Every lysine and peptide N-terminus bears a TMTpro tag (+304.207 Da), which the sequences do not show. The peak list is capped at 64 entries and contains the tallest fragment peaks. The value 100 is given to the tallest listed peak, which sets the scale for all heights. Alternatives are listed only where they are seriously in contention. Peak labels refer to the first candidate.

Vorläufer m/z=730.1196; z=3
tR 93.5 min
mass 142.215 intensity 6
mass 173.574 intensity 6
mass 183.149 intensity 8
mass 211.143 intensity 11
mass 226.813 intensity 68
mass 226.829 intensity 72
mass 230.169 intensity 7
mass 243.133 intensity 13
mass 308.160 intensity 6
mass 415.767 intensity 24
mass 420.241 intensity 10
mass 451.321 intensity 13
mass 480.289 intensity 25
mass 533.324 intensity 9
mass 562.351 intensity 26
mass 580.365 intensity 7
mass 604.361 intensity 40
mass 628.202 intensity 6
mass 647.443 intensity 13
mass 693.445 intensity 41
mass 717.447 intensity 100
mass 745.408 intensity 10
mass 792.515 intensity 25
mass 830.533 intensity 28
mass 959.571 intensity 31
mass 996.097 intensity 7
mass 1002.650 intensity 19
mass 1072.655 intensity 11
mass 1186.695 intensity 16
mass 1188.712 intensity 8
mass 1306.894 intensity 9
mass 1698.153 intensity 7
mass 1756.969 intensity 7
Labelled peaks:
y1 451.321
y2 580.365
y3 693.445
y4 792.515
y6 1002.650
b1 420.241
b2 533.324
b3 604.361
b4 717.447
b5 830.533
b6 959.571
b7 1072.655
b8 1186.695
y2-H2O 562.351
internal PL-CO 183.149
internal PL 211.143
internal IE 243.133
Top hit: DLALIEINPLVIT(+27.99)K (90%)
Molecular formula: C89[13C]14H176N18[15N]4O28 | Calculated mass: 2187.3376 Da | Error: -0.3 ppm | Cleavages seen: 12 of 13 | Order not shown by the fragments: P9-L10

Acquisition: Digest: trypsin. Instrument of acquisition: Orbitrap Fusion Lumos.